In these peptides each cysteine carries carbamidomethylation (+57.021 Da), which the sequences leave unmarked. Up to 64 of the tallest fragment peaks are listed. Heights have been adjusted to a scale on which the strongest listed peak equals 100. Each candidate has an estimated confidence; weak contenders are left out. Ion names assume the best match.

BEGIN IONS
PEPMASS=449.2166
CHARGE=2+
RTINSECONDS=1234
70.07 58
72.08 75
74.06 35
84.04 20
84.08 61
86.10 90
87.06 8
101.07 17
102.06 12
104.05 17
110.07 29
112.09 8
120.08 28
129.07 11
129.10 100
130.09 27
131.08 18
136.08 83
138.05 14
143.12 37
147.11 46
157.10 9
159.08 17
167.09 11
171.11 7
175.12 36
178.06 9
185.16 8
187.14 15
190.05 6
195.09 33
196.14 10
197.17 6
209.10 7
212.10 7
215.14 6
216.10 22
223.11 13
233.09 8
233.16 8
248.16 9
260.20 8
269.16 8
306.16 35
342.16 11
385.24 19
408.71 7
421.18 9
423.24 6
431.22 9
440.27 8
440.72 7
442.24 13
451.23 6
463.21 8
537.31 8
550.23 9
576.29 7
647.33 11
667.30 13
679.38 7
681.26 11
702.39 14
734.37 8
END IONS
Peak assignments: [(175.12, "y1"), (463.21, "y3"), (576.29, "y4"), (647.33, "y5"), (734.37, "y6"), (233.09, "b2-H2O"), (223.11, "a2"), (84.04, "imm Q-NH3"), (86.10, "imm L/I"), (101.07, "imm Q"), (112.09, "imm R-NH3"), (136.08, "imm Y")]
Hits:
  YSALCQR - very high, 99%
Formula: C37H60N12O12S
Monoisotopic mass: 896.4174 Da
Precursor mass error: +1.3 ppm
Bond coverage: 5 of 6
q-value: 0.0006
Neutral mass: 896.419 Da
Order not fixed by the main ion series: C5-Q6

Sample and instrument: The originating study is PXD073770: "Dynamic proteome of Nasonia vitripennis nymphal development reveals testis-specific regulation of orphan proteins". Sample origin: Nasonia vitripennis. The sample was digested using trypsin. The peptides were measured on Q Exactive HF.